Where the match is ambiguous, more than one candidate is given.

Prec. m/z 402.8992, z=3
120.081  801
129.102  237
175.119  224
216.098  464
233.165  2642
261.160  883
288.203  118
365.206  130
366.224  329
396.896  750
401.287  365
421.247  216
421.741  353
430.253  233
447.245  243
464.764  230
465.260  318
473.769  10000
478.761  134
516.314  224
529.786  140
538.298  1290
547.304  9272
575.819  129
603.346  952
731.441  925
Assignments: [(120.081, "imm F"), (175.119, "y1"), (216.098, "internal SQ"), (233.165, "a2"), (261.160, "b2"), (288.203, "y2"), (365.206, "y9+++"), (366.224, "y6++"), (396.896, "prec-H2O+++"), (401.287, "y3"), (421.247, "y7-H2O++"), (421.741, "y7-NH3++"), (430.253, "y7++"), (464.764, "y8-H2O++"), (465.260, "y8-NH3++"), (473.769, "y8++"), (516.314, "y4"), (538.298, "y9-H2O++"), (547.304, "y9++"), (603.346, "y5"), (731.441, "y6")]
Peptide matches:
- IFSQKSDLIR (99%)
Precursor error: -0.9 ppm | Neutral mass: 1205.676 Da | Residues the ladder does not order: none

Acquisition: Experimental condition: run type: standard. MS2 fragmentation method: HCD. Sample: chemically synthesised peptides.